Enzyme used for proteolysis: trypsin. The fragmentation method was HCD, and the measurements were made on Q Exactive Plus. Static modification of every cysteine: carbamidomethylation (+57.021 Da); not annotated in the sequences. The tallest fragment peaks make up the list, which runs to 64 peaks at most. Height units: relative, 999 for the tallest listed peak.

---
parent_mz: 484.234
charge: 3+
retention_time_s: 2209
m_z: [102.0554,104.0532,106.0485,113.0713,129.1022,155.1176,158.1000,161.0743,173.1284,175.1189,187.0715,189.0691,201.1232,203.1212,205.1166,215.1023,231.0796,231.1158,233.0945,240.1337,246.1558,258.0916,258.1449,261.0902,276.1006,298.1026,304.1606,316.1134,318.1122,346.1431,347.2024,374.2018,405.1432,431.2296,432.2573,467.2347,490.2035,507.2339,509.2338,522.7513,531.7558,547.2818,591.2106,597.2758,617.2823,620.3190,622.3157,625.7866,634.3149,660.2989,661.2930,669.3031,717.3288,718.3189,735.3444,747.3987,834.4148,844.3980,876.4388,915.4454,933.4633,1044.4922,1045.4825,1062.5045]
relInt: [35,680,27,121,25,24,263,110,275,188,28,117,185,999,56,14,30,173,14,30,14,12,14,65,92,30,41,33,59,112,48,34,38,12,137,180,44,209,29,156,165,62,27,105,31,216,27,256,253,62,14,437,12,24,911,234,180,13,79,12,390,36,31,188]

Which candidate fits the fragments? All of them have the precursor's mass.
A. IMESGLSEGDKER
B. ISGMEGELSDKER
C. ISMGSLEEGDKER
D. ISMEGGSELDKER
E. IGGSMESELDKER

ISGMEGELSDKER, option B.

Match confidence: 0.99
Matched peaks: 102.06 is imm. E, 104.05 is imm. M, 161.07 is int(GM-CO), 173.13 is a(2), 175.12 is y(1), 187.07 is int(EG), 189.07 is int(GM), 201.12 is b(2), 233.09 is int(ME-CO), 240.13 is b(3)-H2O, 258.09 is int(SGM-H2O), 258.14 is b(3), 261.09 is int(ME), 276.10 is int(SGM), 298.10 is int(EGE-H2O), 304.16 is y(2), 316.11 is int(EGE), 318.11 is int(GME), 374.20 is y(6)++, 405.14 is int(SGME), 432.26 is y(3), 467.23 is y(8)++, 522.75 is y(9)-H2O++, 531.76 is y(9)++, 547.28 is y(4), 597.28 is y(10)++, 617.28 is y(5)-NH3, 625.79 is y(11)++, 634.31 is y(5), 660.30 is y(12)-H2O++, 669.30 is y(12)++, 747.40 is y(6), 876.44 is y(7), 915.45 is y(8)-H2O, 933.46 is y(8), 1044.49 is y(9)-H2O, 1045.48 is y(9)-NH3, 1062.50 is y(9)
Another precursor seems to contribute: MVDICTAR, charge 2, m/z 483.23; its peaks: 231.12 is b(2), 246.16 is y(2), 346.14 is b(3), 347.20 is y(3), 507.23 is y(4), 620.32 is y(5), 735.34 is y(6), 834.41 is y(7)